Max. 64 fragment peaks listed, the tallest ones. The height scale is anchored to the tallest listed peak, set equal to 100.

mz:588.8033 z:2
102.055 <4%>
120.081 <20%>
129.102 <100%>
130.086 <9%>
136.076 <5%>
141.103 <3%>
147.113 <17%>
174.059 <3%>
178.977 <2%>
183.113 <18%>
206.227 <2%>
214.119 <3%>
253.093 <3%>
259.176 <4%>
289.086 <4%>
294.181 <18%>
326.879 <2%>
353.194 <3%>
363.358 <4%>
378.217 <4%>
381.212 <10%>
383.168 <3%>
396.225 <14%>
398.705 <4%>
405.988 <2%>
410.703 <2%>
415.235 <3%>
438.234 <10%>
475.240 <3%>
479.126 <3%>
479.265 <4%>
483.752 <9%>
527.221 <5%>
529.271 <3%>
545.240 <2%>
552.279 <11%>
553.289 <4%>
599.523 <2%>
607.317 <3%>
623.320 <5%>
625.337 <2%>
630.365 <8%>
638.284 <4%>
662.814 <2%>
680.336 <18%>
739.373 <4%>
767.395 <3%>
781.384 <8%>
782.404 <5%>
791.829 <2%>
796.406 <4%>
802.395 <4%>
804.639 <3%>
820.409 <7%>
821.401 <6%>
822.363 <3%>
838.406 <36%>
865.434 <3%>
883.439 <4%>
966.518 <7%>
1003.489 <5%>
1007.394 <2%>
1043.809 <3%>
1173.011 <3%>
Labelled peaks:
F immonium	120.081
y1-H2O	129.102
y1-NH3	130.086
y1	147.113
a2	183.113
y2	294.181
b4-H2O	378.217
y3	381.212
b4	396.225
b9^2+	398.705
y9-H2O^2+	410.703
y4	438.234
y10-NH3^2+	475.240
b5-H2O	479.265
y10^2+	483.752
y5	552.279
b7-H2O	607.317
y6	623.320
b7	625.337
y7	680.336
b8	739.373
y8	781.384
b9	796.406
y9-H2O	820.409
y9	838.406
b10	883.439
y10	966.518
Leading candidate: (-17.03)-QVKGTGANGSFK (prob. 99%)
Formula: C51H81N15O17 | Theoretical neutral mass: 1175.5935 Da | Error: -1.2 ppm | Bonds covered: 10 of 11 | Protein match: Histone H1.10 (H1-10, Q92522) | Precursor neutral mass: 1175.592 Da | Residues the ladder does not order: Q1-V2

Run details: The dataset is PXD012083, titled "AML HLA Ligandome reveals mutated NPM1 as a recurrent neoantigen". This sample is of Homo sapiens origin. Sample conditions: material: peripheral blood mononuclear cells; clinical group: acute myeloid leukemia; extract: HLA-bound peptides (immunoprecipitation). The samples were not digested with a protease. Ions fragmented via HCD.